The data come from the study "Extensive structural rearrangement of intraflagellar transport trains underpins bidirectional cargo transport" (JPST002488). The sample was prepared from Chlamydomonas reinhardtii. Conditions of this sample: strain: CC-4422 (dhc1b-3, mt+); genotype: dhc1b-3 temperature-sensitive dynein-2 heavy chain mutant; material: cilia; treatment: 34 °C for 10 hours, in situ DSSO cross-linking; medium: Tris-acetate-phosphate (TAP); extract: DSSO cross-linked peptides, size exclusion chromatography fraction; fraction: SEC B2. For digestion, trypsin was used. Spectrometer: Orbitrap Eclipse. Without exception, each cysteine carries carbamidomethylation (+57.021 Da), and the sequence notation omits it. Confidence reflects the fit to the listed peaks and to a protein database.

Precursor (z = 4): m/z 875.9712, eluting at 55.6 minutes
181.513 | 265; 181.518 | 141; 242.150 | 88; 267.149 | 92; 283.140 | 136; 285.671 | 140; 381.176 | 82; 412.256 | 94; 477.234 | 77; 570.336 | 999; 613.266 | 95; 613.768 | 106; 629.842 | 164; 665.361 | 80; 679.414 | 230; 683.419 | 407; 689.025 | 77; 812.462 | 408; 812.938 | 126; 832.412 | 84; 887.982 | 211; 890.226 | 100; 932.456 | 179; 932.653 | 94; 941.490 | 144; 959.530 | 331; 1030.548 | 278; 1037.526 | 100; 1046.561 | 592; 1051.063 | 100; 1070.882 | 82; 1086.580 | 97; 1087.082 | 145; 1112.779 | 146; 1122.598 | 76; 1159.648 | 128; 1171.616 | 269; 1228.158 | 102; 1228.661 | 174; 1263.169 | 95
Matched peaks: 570.336 (y5); 285.671 (y5 2+); 683.419 (y6 +L); 812.462 (y7 +E); 959.530 (y8 +F); 1046.561 (y9 +S); 1159.648 (y10 +I); 1051.063 (y19 2+); 1086.580 (y20 2+ +A); 941.490 (y28 3+); 412.256 (b4); 679.414 (b7 +GPL); 887.982 (b19 2+); 1030.548 (b22 2+ +PST); 1171.616 (b25 2+ +PGQ); 1228.158 (b26 2+ +I); 1263.169 (b27-NH3 2+); 242.150 (LQ internal); 283.140 (QGP internal); 381.176 (PPAD internal); 477.234 (ISFE internal); 1087.082 (y20 2+ iso1); 1228.661 (b26 2+ iso1)
Best candidate: GLLQGPLPPADAGAAAFARPSTPGQISFELPQVAR
Reliability: 90%
Theoretical neutral mass: 3499.8576 Da
Bonds covered: 12 of 34
Taxon: Chlamydomonas reinhardtii
Residues the ladder does not order: G1-Q4, G5-L7, P8-A15, F17-R19, P20-T22, P23-Q25, P31-R35